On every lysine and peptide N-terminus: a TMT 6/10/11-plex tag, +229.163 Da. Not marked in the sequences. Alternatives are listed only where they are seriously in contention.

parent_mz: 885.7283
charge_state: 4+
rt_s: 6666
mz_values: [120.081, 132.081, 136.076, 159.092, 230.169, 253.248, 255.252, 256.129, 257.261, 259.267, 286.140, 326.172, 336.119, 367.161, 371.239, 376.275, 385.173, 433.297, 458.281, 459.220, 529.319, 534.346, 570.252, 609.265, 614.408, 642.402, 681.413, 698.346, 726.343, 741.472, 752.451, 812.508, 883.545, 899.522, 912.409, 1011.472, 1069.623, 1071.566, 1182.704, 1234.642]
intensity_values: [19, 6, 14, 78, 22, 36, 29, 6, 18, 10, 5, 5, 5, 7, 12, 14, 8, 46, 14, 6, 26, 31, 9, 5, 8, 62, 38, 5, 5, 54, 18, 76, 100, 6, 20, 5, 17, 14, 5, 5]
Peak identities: 120.081 = immonium F, 136.076 = immonium Y, 159.092 = immonium W, 230.169 = tag ion, 256.129 = internal PGT, 286.140 = internal VAD, 336.119 = internal YGD, 376.275 = y1, 385.173 = internal PGTE, 433.297 = y2, 458.281 = b2, 529.319 = b3, 534.346 = y3, 570.252 = internal PGTEGQ, 614.408 = a4, 642.402 = b4, 681.413 = y4, 741.472 = b5, 752.451 = y5, 812.508 = b6, 883.545 = b7, 899.522 = y6, 1069.623 = b8, 1071.566 = y8, 1182.704 = b9, 1234.642 = y9
Interpretation: IDALVAAWLPGTEGQGVADVLYGDFAFTGK
Confidence: very high, 99%
Elemental formula: C159[13C]8H253N35[15N]2O47
Monoisotopic mass: 3538.8754 Da
Precursor error: +2.5 ppm
Intensity explained: 81%
Bond coverage: 16 of 29
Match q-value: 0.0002
Protein: beta-glucosidase (KIW84_053220, A0A9D5AD22)
Residues: 560-589
Residues the ladder does not order: I1-D2, P10-L21, G23-D24

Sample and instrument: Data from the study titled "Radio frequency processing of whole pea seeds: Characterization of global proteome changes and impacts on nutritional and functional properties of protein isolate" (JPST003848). Sample species: Lathyrus oleraceus subsp. oleraceus. Protein isolate from pea seeds, TMT labelling, fractionation into 8 fractions per plex, LC-MS/MS on Q Exactive. Recorded for this sample: material: seed protein isolate. Enzyme used for proteolysis: trypsin. Instrument used: Q Exactive.